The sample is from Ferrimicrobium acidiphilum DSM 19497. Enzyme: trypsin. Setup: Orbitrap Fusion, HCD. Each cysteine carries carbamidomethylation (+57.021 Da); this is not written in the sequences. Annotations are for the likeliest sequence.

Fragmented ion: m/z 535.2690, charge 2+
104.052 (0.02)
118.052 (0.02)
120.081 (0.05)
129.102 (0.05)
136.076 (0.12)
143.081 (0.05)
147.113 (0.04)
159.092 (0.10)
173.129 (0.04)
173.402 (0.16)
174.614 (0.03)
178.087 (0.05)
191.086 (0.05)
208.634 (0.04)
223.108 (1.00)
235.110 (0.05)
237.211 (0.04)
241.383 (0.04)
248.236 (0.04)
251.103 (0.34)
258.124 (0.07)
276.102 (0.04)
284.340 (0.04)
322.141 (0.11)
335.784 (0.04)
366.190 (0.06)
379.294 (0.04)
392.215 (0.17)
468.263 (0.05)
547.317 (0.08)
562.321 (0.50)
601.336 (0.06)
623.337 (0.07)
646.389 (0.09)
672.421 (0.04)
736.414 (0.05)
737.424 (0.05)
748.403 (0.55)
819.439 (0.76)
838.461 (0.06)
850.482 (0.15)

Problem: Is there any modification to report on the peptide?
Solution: Modifications to report: none.

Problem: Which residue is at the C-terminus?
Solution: Lysine, K.

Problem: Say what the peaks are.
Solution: [(129.102, "y1-H2O"), (136.076, "imm(Y)"), (147.113, "y1"), (159.092, "imm(W)"), (223.108, "a2"), (235.110, "internal YA"), (251.103, "b2"), (258.124, "internal AW"), (322.141, "b3"), (366.190, "y7-NH3++"), (392.215, "y4"), (562.321, "y6"), (748.403, "y7"), (819.439, "y8")]

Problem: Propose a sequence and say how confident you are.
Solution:
* SYAWGIGSTK	99%

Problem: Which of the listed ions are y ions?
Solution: y1, y4, y6, y7 and y8.

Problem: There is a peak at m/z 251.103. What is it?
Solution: m/z 251.103 is identified as b2, representing the first 2 residues (SY), charge 1+.

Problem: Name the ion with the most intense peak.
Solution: What appears at m/z 223.108 is a2, namely the first 2 residues (SY), charge 1+, minus CO.

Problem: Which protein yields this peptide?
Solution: Ketol-acid reductoisomerase (NADP(+)) (ilvC, A0A0D8FW30), residues 167 to 176.